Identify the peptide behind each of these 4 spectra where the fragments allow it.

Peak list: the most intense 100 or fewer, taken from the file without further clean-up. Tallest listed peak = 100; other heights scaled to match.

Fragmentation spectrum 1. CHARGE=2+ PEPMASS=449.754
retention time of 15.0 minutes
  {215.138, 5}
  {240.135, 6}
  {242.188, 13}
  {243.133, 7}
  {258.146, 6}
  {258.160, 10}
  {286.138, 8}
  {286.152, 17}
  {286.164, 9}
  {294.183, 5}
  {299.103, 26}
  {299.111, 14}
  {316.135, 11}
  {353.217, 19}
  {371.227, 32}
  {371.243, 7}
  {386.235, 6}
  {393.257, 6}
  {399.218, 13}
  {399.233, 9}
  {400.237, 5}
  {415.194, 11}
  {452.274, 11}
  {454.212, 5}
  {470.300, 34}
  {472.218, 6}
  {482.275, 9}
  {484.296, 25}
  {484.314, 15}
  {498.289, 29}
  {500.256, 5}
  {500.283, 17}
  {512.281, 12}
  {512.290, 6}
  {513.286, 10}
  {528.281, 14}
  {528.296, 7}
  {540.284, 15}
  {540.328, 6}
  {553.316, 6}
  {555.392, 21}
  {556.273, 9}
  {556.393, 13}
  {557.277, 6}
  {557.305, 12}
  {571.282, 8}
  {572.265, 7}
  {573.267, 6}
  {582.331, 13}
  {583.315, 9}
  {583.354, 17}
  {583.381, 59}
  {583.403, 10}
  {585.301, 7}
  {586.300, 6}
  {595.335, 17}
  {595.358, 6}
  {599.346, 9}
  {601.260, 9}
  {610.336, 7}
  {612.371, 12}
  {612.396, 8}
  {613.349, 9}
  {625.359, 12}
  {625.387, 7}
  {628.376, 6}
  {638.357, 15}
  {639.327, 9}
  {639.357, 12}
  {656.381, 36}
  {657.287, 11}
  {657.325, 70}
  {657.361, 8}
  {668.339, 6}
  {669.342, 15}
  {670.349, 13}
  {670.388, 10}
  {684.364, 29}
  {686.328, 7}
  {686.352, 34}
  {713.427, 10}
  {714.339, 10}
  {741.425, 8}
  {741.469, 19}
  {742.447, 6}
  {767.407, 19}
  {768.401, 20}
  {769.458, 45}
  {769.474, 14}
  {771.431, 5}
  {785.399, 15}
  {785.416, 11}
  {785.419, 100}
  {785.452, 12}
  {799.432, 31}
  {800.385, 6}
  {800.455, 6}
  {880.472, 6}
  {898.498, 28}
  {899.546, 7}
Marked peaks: 286.152 y2 +E[Dehydrated]R | 415.194 y3 +E | 528.281 y4 +L | 657.325 y5 +E | 785.416 y6 +K | 242.188 b2 +IK | 371.227 b3 +E | 484.314 b4 +L | 613.349 b5 +E | 767.407 y6-H2O | 768.401 y6-NH3 | 353.217 b3-H2O | 595.335 b5-H2O | 898.498 precursor
Best match: IKELEE[Dehydrated]R - 30%; or LKEIEE[Dehydrated]R - 30%; or LKELEE[Dehydrated]R - 30%; or something unlisted - 10%
Mass alone cannot separate the I and L versions.

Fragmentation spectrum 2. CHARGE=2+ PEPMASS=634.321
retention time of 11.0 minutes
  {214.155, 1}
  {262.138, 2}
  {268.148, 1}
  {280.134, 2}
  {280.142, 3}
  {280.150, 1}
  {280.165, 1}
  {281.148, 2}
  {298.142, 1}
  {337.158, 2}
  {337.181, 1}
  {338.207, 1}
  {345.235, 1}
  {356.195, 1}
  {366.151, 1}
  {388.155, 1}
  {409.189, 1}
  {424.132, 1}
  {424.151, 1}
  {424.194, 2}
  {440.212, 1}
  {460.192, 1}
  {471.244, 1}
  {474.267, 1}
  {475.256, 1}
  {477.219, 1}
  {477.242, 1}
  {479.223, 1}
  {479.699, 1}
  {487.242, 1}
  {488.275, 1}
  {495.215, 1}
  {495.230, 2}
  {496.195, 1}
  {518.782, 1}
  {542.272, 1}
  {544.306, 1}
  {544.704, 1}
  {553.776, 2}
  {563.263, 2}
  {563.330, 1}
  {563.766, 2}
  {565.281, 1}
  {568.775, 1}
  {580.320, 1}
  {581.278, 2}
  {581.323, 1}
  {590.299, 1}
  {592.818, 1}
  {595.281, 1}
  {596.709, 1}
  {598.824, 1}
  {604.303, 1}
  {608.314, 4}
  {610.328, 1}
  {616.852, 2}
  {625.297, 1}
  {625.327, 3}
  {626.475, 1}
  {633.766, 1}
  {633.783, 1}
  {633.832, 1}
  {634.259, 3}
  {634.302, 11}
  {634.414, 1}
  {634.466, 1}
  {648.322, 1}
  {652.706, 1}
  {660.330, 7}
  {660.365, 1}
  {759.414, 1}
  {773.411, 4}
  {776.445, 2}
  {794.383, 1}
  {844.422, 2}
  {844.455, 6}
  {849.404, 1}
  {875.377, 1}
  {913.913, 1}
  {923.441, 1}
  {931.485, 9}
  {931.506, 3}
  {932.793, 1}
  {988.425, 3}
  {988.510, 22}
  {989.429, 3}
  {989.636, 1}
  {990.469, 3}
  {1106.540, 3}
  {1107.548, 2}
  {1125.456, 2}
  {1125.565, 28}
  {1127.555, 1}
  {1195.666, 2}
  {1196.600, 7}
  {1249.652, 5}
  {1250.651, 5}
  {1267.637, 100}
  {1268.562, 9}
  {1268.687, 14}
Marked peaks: 474.267 y4 | 660.330 y6 +GE | 773.411 y7 +L | 844.455 y8 +A | 931.485 y9 +S | 988.510 y10 +G | 1125.565 y11 +H | 1196.600 y12 +A | 280.142 b3 +AAH | 337.158 b4 +G | 424.194 b5 +S | 495.230 b6 +A | 608.314 b7 +L | 794.383 b9 +GE | 477.219 b6-H2O | 590.299 b7-H2O | 580.320 a7 | 625.327 precursor-H2O^2 | 1267.637 precursor
Best match: AAHGSALGEEGIR - 99%
Modifications: none
Peptide ends: one end was not made by the enzyme

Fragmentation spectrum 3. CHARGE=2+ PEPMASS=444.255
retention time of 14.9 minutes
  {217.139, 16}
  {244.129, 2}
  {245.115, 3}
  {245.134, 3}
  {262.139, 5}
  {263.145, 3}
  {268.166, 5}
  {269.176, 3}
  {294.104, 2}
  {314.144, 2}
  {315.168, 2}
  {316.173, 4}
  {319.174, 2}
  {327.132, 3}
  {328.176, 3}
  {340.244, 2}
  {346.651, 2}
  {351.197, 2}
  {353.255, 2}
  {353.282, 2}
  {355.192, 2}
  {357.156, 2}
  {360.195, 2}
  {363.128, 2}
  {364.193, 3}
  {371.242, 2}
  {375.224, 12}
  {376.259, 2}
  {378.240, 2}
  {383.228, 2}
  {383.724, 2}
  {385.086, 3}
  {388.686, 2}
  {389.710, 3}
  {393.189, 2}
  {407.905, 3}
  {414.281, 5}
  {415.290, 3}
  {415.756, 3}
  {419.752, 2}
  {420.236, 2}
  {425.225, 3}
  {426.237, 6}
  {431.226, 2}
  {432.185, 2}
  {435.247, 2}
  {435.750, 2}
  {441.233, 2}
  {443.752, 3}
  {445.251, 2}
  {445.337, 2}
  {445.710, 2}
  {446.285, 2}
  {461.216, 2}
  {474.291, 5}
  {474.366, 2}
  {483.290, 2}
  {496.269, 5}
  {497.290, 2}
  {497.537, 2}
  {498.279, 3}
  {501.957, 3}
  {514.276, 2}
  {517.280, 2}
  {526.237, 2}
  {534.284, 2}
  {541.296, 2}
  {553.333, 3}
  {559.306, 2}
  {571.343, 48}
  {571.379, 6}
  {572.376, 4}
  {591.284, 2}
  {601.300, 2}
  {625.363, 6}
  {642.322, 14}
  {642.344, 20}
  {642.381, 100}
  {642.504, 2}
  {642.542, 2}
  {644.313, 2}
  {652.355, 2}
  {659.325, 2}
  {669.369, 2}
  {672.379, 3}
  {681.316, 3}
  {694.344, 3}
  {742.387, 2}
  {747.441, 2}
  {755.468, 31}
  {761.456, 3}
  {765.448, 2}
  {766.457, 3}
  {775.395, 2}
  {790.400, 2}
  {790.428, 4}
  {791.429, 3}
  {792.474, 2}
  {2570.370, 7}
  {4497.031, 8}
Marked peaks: 262.139 y2 +DK | 375.224 y3 +L | 474.291 y4 +V | 571.343 y5 +P | 642.381 y6 +A | 755.468 y7 +I | 378.240 y7^2 | 245.134 b2 +MI | 316.173 b3 +A | 625.363 b6 +PVL | 244.129 y2-H2O | 245.115 y2-NH3 | 553.333 y5-H2O | 217.139 a2 | 435.247 precursor-NH3^2 | 268.166 int. APV | 435.750 precursor-NH3^2+i
Best match: MIAPVLDK as its M+1 isotope - 99%
Modifications: none

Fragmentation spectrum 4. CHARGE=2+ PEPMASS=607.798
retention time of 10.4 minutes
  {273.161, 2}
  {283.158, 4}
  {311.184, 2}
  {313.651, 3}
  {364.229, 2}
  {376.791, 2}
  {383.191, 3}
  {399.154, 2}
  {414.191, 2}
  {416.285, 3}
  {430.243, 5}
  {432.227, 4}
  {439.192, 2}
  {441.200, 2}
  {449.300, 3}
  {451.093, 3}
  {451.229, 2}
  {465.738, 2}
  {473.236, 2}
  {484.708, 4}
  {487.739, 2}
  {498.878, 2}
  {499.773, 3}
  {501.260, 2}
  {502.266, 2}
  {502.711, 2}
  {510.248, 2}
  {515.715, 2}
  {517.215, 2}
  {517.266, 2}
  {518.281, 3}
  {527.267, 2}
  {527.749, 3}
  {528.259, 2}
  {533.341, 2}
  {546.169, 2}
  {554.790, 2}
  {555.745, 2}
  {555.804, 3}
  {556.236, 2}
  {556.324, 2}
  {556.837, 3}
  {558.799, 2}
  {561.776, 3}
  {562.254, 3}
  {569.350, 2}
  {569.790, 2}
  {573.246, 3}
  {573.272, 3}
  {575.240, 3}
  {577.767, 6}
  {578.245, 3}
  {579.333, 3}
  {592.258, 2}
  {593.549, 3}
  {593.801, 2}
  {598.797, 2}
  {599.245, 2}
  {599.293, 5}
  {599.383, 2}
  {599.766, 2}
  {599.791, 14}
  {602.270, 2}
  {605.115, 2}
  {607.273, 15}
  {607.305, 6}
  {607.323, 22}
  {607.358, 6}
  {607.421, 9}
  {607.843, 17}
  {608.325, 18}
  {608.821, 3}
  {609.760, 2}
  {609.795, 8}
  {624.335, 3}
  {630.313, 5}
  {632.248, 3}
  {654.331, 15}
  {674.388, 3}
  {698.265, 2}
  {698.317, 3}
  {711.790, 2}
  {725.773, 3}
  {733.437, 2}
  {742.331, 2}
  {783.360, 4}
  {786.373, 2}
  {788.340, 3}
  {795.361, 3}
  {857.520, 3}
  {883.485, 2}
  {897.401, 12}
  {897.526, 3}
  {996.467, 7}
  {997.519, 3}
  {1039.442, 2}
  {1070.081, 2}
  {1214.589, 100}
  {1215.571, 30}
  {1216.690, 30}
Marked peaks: 430.243 y4 | 517.266 y5 +S | 654.331 y6 +H | 783.360 y7 +E | 897.401 y8 +N | 996.467 y9 +V | 432.227 b4 | 698.317 b6 +EH | 383.191 y7-H2O^2 | 598.797 precursor-H2O^2 | 599.293 precursor-NH3^2
Best match: AFVNEHSPSAR - 80%; or something unlisted - 20%

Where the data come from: Protease for the digest: trypsin. Which instrument and fragmentation? autoflex and CID.